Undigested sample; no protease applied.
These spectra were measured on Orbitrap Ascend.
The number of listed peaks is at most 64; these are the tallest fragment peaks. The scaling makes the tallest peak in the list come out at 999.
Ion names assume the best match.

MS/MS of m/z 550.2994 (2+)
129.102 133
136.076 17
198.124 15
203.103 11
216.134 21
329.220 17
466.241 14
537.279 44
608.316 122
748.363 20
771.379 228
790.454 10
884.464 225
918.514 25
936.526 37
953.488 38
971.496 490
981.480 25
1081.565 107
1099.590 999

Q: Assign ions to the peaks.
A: [(466.241, "y(3) +RQY"), (537.279, "y(4) +A"), (608.316, "y(5) +A"), (771.379, "y(6) +Y"), (884.464, "y(7) +L"), (971.496, "y(8) +S"), (216.134, "b(2) +KS"), (329.220, "b(3) +L"), (790.454, "b(7)"), (918.514, "b(8) +Q"), (953.488, "y(8)-18"), (198.124, "b(2)-18"), (1099.590, "parent"), (136.076, "immonium Y")]

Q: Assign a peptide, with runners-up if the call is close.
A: KSLYAARQY
Certainty: 99%
Runners-up: none found

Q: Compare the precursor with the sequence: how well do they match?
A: With a calculated m/z of 550.2984, the error comes to +1.9 ppm.

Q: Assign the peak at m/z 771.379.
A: m/z 771.379 corresponds to y(6), i.e. the last 6 residues (YAARQY), charge 1+.

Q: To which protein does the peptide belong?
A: Deoxynucleoside triphosphate triphosphohydrolase SAMHD1 (SAMHD1, Q9Y3Z3), residues 560 to 568.